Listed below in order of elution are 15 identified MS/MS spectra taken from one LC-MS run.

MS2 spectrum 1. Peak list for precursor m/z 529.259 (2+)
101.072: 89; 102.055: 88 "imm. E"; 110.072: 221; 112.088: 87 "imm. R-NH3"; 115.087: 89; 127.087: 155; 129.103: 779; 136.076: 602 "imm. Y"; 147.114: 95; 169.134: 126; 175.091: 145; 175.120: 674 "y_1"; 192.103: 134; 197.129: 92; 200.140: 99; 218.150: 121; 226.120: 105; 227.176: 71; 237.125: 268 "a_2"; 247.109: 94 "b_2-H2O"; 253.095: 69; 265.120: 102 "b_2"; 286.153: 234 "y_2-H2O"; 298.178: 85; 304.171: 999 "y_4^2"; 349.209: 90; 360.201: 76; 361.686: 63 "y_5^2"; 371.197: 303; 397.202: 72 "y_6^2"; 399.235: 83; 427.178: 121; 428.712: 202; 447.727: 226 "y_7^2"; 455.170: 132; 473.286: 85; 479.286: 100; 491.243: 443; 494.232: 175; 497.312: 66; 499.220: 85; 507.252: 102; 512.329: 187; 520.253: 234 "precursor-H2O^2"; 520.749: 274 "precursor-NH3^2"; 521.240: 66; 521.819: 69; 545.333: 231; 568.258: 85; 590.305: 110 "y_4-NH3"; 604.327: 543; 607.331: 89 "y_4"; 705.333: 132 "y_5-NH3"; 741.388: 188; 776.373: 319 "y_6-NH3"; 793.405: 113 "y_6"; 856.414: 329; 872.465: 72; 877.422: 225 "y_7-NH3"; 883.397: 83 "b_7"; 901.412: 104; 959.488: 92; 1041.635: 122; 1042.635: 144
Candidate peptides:
#1 YTADFRER | firm, 99%
Looks chimeric with: AMDHLMANR [z=2] - y_3 360.201, b_4 455.170, y_4 491.243, b_5 568.258, y_5 604.327, y_6 741.388, y_7 856.414

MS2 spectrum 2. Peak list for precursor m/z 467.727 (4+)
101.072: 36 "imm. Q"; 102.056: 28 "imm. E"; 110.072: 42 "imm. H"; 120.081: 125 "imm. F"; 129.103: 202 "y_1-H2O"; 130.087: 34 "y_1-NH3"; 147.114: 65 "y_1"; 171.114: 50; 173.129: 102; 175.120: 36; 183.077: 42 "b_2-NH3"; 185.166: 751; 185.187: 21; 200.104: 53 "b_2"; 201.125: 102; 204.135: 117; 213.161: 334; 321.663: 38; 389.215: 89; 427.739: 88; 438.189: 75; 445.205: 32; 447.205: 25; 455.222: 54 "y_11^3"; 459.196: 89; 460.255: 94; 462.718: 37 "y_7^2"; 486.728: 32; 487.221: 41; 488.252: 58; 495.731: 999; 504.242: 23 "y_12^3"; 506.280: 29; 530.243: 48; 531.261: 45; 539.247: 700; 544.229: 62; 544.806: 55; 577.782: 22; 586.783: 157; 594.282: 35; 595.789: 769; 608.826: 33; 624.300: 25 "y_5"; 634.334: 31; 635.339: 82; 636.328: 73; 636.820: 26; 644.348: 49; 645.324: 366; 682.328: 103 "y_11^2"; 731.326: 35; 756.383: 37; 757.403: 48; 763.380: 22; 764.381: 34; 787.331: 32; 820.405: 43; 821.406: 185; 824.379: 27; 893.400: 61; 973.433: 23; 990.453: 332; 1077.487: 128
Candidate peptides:
#1 AQGTFPARDYHGEYQK | good, 90%
Looks chimeric with: IGEGAAM[Oxidation]IR [z=2] - b_2 171.114, y_1 175.120, y_4 506.280, y_6 634.334, y_7 763.380, y_8 820.405

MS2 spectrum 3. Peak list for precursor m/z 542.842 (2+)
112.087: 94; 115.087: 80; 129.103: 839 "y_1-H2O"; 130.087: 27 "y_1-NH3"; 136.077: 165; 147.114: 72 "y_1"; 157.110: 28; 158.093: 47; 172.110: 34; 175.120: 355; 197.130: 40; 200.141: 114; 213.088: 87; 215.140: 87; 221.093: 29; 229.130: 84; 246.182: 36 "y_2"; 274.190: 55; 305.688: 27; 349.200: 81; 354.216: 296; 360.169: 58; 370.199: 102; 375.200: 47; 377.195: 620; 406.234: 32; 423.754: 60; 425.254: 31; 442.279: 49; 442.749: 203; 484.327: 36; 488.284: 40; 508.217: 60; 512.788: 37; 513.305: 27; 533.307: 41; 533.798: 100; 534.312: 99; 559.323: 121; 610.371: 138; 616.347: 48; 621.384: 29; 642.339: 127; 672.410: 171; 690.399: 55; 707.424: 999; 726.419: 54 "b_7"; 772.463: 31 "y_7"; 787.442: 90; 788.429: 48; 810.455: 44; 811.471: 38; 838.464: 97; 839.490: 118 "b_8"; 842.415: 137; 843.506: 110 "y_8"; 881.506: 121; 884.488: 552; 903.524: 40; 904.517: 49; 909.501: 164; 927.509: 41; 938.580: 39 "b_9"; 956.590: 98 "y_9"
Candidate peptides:
#1 KLANGEILVK | good, 90%
Looks chimeric with: AKPDLGVEVR [z=2] - y_1 175.120, b_2 200.141, y_2 274.190, y_5 559.323, y_6 672.410, y_7 787.442, y_8 884.488

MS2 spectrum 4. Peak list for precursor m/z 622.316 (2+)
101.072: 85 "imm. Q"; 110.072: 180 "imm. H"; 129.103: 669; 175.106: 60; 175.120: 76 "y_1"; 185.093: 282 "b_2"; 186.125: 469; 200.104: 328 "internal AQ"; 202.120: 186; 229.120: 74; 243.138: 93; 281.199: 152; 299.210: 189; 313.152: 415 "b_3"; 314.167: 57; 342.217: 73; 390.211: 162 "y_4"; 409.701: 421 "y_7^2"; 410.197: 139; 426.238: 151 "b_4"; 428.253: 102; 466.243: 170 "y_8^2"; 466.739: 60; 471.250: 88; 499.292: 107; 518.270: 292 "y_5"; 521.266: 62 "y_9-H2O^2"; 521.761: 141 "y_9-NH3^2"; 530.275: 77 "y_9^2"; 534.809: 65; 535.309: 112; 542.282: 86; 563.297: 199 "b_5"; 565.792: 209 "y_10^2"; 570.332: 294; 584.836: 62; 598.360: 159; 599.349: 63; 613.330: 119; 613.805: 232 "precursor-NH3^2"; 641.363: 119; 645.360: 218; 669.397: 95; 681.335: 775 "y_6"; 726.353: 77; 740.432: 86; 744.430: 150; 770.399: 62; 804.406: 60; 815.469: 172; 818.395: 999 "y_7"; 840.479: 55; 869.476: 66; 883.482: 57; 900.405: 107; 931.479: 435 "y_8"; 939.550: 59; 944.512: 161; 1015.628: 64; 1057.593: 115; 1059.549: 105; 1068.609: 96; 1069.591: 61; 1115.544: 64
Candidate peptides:
#1 [Acetyl]-AAQLHYQGTGR | firm, 99%
Looks chimeric with: GKIEAVGGKVEVG [z=2] - b_2 186.125, b_3 299.210, b_4 428.253, b_5 499.292, b_6 598.360, y_7 645.360, y_8 744.430, y_9 815.469, y_10 944.512, y_11 1057.593, b_11 1068.609

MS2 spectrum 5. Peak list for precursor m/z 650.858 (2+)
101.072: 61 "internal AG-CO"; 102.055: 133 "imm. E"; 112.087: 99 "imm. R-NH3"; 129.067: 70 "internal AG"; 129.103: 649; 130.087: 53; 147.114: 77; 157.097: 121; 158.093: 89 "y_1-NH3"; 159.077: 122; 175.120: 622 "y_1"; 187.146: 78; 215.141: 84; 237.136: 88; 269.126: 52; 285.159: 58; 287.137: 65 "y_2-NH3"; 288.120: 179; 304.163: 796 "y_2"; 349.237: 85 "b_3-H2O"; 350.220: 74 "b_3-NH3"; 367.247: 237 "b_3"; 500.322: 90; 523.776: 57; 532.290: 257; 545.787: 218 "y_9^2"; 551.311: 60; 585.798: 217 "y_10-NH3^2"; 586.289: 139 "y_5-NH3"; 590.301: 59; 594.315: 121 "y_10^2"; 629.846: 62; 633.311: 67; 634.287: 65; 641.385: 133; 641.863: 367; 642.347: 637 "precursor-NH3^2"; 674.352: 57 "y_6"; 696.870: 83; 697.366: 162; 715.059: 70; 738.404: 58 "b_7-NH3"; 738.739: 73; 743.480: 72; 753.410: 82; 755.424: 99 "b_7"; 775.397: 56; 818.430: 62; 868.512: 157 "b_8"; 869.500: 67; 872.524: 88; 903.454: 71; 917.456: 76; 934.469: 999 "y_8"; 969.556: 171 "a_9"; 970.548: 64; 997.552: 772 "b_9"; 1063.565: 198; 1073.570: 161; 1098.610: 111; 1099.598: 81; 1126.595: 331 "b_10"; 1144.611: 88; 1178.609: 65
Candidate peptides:
#1 LPRPYAGLEER | firm, 99%

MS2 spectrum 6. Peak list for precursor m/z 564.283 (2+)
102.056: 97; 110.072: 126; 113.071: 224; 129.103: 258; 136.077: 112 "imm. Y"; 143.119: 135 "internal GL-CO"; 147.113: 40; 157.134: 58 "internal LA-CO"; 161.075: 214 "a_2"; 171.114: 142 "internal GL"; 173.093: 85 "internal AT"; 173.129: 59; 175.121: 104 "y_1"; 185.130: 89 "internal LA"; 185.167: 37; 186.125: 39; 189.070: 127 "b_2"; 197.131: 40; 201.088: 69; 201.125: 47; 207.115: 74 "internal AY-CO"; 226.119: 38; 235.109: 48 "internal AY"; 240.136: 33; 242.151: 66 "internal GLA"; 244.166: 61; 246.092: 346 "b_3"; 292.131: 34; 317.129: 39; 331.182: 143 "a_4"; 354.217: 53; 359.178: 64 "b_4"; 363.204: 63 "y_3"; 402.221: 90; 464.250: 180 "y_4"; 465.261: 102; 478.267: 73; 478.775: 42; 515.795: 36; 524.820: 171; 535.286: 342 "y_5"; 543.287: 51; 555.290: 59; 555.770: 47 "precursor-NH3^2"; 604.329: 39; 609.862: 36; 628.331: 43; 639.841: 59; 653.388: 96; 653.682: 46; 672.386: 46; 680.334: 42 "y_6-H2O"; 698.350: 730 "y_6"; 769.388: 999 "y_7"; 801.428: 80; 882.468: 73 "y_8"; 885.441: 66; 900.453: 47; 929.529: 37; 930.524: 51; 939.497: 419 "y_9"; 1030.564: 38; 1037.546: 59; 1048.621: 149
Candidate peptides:
#1 GMGLAYATSTR | firm, 99%

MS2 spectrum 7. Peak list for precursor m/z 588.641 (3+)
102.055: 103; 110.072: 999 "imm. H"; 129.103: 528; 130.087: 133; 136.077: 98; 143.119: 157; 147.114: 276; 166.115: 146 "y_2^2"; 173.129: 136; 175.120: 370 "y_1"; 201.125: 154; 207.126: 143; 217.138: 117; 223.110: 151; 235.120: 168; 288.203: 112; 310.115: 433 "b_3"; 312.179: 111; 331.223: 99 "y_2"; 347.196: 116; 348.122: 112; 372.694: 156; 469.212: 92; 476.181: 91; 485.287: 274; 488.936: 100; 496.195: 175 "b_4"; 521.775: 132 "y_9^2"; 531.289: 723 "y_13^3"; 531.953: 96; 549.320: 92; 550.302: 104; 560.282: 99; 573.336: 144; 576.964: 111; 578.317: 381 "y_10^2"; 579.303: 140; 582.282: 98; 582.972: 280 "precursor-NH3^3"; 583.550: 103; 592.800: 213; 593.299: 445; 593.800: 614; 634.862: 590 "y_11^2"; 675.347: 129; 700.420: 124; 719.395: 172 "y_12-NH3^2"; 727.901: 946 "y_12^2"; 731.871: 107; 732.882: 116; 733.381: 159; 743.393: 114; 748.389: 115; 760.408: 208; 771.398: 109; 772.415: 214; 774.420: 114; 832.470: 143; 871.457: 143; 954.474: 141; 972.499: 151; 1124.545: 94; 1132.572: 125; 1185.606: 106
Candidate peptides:
#1 DGHWLLTSHSLADRR | good, 90%

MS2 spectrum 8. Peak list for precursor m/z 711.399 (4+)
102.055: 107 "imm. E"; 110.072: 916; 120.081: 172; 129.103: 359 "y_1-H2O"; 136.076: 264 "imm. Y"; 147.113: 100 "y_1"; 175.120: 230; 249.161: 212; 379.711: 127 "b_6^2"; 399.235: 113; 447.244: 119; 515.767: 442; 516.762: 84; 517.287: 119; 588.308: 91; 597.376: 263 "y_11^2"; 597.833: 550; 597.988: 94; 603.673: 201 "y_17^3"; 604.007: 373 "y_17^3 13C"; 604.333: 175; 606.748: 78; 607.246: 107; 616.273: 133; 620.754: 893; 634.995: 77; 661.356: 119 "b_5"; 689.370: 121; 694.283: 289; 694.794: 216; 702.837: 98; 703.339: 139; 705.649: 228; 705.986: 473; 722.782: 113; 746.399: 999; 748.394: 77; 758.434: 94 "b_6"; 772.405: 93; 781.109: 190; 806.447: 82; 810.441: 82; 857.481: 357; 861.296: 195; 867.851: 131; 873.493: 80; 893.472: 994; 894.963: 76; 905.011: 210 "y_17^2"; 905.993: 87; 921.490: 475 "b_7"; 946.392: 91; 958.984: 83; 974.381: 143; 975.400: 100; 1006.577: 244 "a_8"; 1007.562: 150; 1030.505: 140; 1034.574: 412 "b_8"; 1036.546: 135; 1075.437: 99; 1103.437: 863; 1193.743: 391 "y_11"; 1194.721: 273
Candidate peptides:
#1 YVRLEPYIPTM[Oxidation]NGVPPLKAQEIGLK | good, 90%

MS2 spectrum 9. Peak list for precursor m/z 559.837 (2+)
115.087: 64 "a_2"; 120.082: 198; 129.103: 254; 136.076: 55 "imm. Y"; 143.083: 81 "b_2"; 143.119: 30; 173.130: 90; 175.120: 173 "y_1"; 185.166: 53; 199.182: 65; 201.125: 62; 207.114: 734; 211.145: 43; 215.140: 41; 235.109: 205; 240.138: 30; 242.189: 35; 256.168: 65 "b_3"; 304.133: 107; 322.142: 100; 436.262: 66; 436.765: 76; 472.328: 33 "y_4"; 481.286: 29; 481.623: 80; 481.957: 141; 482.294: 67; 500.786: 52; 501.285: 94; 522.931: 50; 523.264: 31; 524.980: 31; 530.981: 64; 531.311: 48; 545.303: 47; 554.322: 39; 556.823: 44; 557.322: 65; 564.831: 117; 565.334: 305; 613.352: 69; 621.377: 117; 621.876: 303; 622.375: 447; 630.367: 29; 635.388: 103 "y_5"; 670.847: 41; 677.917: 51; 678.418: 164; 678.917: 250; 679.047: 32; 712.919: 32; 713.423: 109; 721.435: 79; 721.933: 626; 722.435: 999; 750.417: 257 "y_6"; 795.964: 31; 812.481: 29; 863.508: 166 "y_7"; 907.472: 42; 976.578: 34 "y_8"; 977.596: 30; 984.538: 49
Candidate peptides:
#1 AALLDYALLR | good, 90%

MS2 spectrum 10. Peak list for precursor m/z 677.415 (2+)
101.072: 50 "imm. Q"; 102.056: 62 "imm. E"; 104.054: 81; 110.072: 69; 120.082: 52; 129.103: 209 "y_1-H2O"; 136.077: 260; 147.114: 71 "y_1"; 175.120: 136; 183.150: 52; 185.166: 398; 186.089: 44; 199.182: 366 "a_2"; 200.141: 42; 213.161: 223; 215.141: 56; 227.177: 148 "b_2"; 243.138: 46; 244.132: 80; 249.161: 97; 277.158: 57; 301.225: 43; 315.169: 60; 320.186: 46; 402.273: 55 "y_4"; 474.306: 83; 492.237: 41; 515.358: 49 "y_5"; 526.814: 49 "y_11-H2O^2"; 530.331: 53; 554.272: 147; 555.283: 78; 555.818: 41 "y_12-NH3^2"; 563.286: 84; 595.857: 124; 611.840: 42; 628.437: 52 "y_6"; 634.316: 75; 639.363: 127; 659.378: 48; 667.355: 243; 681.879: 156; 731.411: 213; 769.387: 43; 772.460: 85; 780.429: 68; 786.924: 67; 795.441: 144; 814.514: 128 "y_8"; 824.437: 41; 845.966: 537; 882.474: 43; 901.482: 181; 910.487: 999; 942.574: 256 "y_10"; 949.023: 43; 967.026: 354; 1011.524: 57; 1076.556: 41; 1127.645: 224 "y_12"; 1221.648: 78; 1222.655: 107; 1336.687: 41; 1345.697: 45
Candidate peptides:
#1 LLGQGAGEILAALK | firm, 99%
Looks chimeric with: GREPNIINSLYLNPLELEEHNLK [z=4] - b_5 554.272, b_6 667.355, y_6 769.387, y_7 882.474, y_8 1011.524, y_10 1221.648

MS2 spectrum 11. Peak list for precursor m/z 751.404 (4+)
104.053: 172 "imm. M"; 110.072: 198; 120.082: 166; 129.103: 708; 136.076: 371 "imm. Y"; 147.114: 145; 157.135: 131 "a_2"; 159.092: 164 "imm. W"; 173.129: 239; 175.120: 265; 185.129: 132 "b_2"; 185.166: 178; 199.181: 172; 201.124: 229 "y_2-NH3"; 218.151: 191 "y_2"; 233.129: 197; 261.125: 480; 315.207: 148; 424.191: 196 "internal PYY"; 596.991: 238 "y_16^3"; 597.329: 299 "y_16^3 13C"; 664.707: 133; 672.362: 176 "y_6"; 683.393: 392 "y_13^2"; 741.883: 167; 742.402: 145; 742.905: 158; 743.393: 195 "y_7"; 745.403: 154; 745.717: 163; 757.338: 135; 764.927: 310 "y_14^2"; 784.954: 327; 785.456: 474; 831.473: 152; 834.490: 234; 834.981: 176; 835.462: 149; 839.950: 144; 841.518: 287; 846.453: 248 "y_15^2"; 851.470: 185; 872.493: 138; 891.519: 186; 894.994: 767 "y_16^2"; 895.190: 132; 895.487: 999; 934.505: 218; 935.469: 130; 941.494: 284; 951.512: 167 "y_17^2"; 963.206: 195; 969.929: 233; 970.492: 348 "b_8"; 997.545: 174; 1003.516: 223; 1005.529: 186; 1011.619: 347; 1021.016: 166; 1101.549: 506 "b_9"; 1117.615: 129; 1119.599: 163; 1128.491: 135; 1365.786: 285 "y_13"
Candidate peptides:
#1 ALEWLKDNMIPYYPLGVQKAPEEVKA | good, 90%

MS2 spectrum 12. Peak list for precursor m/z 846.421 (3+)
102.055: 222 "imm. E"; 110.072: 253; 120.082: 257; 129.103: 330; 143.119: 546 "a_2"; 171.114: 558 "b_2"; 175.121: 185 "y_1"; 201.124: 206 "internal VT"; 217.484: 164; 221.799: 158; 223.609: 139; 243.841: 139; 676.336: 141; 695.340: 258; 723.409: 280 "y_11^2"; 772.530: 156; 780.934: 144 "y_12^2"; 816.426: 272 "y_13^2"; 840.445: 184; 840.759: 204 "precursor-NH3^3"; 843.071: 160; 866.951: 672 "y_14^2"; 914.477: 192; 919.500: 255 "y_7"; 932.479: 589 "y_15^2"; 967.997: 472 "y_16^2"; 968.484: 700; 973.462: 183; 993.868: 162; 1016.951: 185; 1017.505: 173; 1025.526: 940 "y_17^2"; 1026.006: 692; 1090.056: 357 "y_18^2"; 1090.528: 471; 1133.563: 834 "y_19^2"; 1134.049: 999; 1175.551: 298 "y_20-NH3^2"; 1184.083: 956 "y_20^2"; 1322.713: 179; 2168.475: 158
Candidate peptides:
#1 AVTSEDAMTADWARLPYELLER | good, 90%

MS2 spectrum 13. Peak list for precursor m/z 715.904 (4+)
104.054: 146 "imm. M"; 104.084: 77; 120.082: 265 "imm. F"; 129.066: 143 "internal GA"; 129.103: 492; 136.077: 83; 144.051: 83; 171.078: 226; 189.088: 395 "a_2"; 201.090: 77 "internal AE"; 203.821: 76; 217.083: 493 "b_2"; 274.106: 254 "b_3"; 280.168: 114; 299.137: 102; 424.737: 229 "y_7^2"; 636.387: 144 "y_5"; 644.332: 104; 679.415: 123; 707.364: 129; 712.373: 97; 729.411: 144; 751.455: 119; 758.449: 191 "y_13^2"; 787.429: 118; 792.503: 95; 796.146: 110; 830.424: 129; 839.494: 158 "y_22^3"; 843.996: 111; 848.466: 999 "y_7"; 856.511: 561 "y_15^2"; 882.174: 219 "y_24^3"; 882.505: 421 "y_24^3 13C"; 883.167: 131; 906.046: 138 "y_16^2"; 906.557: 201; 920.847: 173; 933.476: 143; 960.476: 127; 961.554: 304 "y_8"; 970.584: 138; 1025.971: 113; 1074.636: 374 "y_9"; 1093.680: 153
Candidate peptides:
#1 TDGAMAEFVKVPVTNLLLLPDKVSFR | good, 90%

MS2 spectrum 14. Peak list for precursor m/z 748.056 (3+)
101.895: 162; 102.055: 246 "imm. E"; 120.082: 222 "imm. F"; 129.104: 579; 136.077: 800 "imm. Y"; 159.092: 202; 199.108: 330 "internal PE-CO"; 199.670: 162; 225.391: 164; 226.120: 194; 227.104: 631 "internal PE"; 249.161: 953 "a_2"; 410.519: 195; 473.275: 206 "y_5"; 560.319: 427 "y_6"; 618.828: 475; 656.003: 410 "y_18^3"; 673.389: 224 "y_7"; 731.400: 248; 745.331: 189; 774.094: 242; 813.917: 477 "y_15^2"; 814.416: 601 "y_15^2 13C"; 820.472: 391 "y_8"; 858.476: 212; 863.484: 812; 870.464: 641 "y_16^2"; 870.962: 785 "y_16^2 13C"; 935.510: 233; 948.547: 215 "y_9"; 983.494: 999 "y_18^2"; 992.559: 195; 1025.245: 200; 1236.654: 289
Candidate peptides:
#1 YIPEISFEEADKFLSGLAGR | good, 90%

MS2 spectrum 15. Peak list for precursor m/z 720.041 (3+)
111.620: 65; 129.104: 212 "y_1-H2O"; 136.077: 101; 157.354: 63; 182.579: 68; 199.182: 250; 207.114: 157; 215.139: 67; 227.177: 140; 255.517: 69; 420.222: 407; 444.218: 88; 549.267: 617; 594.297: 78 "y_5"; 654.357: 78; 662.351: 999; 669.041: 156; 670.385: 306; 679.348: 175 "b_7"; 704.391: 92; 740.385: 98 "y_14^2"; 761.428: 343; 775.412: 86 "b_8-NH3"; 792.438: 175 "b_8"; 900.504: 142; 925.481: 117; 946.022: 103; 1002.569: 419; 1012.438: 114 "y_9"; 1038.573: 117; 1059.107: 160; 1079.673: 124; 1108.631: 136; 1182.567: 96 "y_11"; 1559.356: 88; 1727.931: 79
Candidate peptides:
#1 GHSLGNLLLAGLTDMAGDFQK | good, 90%
Looks chimeric with: ILAEKDPAKLPWKELGVDIVIESTGR [z=4] - b_2 227.177, y_4 420.222, y_5 549.267, y_6 662.351, b_6 670.385

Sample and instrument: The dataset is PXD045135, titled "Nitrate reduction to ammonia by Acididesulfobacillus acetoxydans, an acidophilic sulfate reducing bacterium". Sample from Acididesulfobacillus acetoxydans. Acididesulfobacillus acetoxydans, an acidophilic sulfate reducer, was grown with nitrate or sulfate as electron acceptor to find enzymes of dissimilatory nitrate reduction to ammonium. Comparative proteomics of four biological replicates per condition was performed. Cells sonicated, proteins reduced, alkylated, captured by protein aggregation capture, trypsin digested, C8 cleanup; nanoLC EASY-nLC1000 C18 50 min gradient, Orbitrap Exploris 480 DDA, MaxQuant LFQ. Sample conditions: strain: DSM 29876; material: cells; medium: anoxic basal medium with glycerol and yeast extract; time: mid-exponential phase; treatment: nitrate as electron acceptor (20 mM nitrate). The protein sample was treated with trypsin for digestion. Acquired on Orbitrap Exploris 480 with HCD.